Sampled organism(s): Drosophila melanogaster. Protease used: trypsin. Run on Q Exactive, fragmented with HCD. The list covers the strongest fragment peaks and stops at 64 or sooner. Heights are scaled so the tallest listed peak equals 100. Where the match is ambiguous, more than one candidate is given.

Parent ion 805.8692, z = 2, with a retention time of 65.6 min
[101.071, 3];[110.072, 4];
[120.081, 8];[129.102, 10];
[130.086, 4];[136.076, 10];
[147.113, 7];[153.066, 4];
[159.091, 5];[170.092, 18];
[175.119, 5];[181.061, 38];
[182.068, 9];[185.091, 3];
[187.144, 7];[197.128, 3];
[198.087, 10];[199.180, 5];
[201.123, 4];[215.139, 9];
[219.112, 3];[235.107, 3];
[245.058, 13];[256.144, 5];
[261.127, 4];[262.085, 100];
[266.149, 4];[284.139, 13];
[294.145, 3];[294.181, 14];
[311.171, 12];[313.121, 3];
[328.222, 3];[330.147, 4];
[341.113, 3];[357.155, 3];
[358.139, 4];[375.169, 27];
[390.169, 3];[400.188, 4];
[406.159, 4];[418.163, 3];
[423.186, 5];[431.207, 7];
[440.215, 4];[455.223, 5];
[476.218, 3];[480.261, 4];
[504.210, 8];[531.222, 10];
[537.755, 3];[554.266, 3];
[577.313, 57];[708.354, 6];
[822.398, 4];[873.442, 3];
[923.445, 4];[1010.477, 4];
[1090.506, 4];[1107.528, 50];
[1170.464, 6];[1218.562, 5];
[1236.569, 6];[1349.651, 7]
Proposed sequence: NM[+15.9949]LEPSTNMPWFK, probability 99%
Molecular formula: C72H107N17O21S2
Calculated monoisotopic mass: 1609.7269 Da
Matched intensity: 71%
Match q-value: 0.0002
Taxon: Drosophila melanogaster
Measured neutral mass: 1609.724 Da
Peptide ends: one end was not made by the enzyme
Order taken from the database: N1-M2
Fragment assignments:
mz,ion
120.081,imm(F)
129.102,y1-18
130.086,y1-17
147.113,y1
159.091,imm(W)
185.091,internal PS
198.087,b2-64
245.058,b2-17
256.144,internal PW-28
261.127,internal M[+15.9949]L
262.085,b2
284.139,internal PW
294.181,y2
311.171,b3-64
357.155,b3-18
358.139,b3-17
375.169,b3
390.169,internal M[+15.9949]LE
431.207,internal PWF
440.215,b4-64
476.218,a4
480.261,y3
504.210,b4
531.222,internal PSTNM
554.266,y9^2
577.313,y4
708.354,y5
822.398,y6
923.445,y7
1010.477,y8
1090.506,y9-17
1107.528,y9
1218.562,y10-18
1236.569,y10
1349.651,y11